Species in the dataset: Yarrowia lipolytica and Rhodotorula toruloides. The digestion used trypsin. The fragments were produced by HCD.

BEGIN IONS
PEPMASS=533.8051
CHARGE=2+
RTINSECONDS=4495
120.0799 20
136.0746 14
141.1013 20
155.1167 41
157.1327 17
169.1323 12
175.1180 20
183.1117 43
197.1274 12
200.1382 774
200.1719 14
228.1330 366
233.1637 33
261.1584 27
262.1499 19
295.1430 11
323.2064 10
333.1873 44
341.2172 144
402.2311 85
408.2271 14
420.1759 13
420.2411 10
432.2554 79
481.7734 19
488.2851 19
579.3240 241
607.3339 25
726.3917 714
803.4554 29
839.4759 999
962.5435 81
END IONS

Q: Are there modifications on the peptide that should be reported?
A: Nope.

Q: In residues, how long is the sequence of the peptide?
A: It contains 9 residues.

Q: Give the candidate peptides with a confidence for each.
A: NIIFFVASR (99%)

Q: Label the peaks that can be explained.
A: 120.08 -> immonium F; 175.12 -> y_1; 200.14 -> a_2; 228.13 -> b_2; 233.16 -> int(IF-CO); 261.16 -> int(IF); 262.15 -> y_2; 295.14 -> int(FF); 323.21 -> b_3-H2O; 333.19 -> y_3; 341.22 -> b_3; 408.23 -> int(IFF); 420.24 -> y_7^2+; 432.26 -> y_4; 488.29 -> b_4; 579.32 -> y_5; 726.39 -> y_6; 839.48 -> y_7

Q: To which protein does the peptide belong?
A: BY PROTMAP: gi|342319197|gb|EGU11147.1| Cytoplasmic protein [Rhodotorula glutinis ATCC 204091] (FGENESH: predicted gene_10.204, A0A0K3CQM4, Rhodotorula toruloides), residues 113 to 121; it is shared, with other genes numbering 2.

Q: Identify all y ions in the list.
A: y1, y2, y3, y4, y5, y6 and y7.

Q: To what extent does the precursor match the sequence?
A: A theoretical m/z of 533.8058 puts the error at -1.4 ppm.